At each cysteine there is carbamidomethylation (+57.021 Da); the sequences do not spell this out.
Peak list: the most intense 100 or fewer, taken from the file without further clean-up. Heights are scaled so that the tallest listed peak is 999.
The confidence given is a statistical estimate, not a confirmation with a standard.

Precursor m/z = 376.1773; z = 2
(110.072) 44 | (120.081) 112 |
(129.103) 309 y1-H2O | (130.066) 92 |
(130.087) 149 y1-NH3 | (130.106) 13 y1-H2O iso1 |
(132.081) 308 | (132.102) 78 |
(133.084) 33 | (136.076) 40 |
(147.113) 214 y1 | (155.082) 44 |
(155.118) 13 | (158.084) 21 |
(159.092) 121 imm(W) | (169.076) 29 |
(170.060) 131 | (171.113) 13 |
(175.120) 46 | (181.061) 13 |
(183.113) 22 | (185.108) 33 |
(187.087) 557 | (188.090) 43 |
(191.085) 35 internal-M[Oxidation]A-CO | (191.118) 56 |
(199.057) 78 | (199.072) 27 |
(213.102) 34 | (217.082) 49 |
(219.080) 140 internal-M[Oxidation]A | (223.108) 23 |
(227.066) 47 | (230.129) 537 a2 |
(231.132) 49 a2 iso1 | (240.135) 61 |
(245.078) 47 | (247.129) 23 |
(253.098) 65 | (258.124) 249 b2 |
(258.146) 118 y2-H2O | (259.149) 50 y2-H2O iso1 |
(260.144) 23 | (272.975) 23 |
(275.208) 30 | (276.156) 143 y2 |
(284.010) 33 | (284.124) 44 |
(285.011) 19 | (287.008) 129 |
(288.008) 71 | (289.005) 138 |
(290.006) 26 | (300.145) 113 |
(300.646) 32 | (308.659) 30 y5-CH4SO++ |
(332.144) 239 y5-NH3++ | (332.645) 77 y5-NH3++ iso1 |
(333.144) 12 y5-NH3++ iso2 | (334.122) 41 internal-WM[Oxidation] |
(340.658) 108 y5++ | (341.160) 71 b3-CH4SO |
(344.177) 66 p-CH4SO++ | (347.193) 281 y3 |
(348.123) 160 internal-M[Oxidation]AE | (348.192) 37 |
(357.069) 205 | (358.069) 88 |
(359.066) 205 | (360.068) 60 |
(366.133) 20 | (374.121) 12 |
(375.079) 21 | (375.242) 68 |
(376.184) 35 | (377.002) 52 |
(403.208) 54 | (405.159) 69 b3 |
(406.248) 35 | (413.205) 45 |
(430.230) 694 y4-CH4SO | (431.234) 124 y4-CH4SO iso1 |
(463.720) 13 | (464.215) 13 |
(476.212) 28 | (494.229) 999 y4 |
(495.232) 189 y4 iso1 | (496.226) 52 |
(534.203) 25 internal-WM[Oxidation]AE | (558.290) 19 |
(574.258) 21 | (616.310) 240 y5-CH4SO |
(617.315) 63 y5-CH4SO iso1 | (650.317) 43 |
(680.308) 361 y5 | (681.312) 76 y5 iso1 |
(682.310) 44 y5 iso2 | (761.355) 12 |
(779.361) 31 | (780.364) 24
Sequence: AWM[Oxidation]AEK, probability 98%
PTMs: oxidation on M3
Formula: C33H50N8O10S
Theoretical neutral mass: 750.3371 Da
Mass error: +4.0 ppm
Intensity explained: 60%
Cleavages seen: 5 of 5
Measured neutral mass: 750.340 Da

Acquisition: The sample is from Homo sapiens. Digestion enzyme: trypsin. Fragmentation method: HCD.